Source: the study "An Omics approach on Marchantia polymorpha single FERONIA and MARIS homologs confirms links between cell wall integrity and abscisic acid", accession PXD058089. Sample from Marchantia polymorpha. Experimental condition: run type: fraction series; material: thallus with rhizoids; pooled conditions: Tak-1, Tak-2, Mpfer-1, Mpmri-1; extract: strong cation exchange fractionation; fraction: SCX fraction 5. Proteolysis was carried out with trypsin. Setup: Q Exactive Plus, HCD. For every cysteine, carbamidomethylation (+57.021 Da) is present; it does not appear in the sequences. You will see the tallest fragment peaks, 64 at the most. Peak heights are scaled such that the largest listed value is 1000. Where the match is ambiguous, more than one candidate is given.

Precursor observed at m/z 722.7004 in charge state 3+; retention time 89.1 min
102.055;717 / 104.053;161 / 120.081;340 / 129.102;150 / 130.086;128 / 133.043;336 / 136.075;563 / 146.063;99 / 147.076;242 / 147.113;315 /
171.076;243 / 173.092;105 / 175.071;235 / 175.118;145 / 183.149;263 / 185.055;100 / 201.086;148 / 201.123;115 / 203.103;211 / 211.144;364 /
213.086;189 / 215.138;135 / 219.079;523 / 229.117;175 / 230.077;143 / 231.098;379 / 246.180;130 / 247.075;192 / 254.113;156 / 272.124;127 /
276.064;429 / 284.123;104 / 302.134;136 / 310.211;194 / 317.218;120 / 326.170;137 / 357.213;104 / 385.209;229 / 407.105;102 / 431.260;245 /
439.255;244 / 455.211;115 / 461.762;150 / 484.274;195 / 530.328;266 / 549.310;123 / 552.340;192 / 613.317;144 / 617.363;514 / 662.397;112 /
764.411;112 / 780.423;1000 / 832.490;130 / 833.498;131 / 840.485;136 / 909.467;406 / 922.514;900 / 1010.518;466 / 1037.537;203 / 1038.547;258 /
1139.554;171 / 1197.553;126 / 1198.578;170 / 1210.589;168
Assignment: SSPLVELTEAETEYSVNAVK, 99%
Modified residues: none
Molecular formula: C94H152N22O36
Calculated monoisotopic mass: 2165.0740 Da
Intensity explained: 50%
Bond coverage: 16 of 19
Precursor neutral mass: 2165.079 Da
Fragment annotation:
102.055;717 Imm-E / 104.053;161 unassigned / 120.081;340 unassigned / 129.102;150 y1-18 / 130.086;128 y1-17 / 133.043;336 unassigned / 136.075;563 Imm-Y / 146.063;99 unassigned / 147.076;242 a2 / 147.113;315 y1 /
171.076;243 unassigned / 173.092;105 unassigned / 175.071;235 b2 / 175.118;145 unassigned / 183.149;263 unassigned / 185.055;100 unassigned / 201.086;148 unassigned / 201.123;115 unassigned / 203.103;211 unassigned / 211.144;364 unassigned /
213.086;189 unassigned / 215.138;135 unassigned / 219.079;523 unassigned / 229.117;175 unassigned / 230.077;143 unassigned / 231.098;379 unassigned / 246.180;130 y2 / 247.075;192 unassigned / 254.113;156 b3-18 / 272.124;127 b3 /
276.064;429 unassigned / 284.123;104 internal TEA-18 / 302.134;136 internal TEA / 310.211;194 internal PLV / 317.218;120 y3 / 326.170;137 unassigned / 357.213;104 a4 / 385.209;229 b4 / 407.105;102 unassigned / 431.260;245 y4 /
439.255;244 internal PLVE / 455.211;115 unassigned / 461.762;150 unassigned / 484.274;195 b5 / 530.328;266 y5 / 549.310;123 unassigned / 552.340;192 internal PLVEL / 613.317;144 b6 / 617.363;514 y6 / 662.397;112 unassigned /
764.411;112 unassigned / 780.423;1000 y7 / 832.490;130 unassigned / 833.498;131 unassigned / 840.485;136 unassigned / 909.467;406 y8 / 922.514;900 unassigned / 1010.518;466 y9 / 1037.537;203 unassigned / 1038.547;258 unassigned /
1139.554;171 y10 / 1197.553;126 unassigned / 1198.578;170 unassigned / 1210.589;168 y11